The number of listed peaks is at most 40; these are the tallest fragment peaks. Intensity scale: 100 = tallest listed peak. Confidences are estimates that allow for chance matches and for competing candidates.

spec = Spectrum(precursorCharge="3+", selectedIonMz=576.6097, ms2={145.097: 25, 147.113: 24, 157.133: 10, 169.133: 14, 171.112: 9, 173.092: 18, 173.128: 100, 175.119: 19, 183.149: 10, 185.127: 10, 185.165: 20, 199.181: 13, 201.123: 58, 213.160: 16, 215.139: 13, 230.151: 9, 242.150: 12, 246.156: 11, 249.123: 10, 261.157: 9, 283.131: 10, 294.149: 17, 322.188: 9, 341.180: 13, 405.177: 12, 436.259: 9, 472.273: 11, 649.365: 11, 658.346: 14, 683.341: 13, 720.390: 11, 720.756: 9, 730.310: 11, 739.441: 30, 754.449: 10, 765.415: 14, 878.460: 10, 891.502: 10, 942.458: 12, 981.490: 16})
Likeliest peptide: SLGGNDELSATFLEM(+15.99)K
Confidence in the match: very likely
Mods: oxidation on M15
Precursor mass error: -0.6 ppm
Explained intensity: 42%
Cleavages seen: 5 of 15
Observed mass: 1726.807 Da
Residues whose order the peaks leave open: S1-L2, G3-L8, S9-T11, F12-E14
Fragment ions: 147.113 y1, 173.128 a2, 201.123 b2, 230.151 a3, 294.149 y2, 405.177 y3-H2O, 472.273 y4-CH4SO, 683.341 y5, 720.390 y6-CH4SO, 878.460 y8-CH4SO, 942.458 y8

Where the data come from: The sample was taken from Homo sapiens. Recorded for this sample: material: cells; extract: streptavidin pull-down of biotinylated proteins. Cleavage enzyme: trypsin. Acquired on Q Exactive HF. These are deconvoluted peaks, so an ion of higher charge, the precursor included, can appear at its 1+ m/z.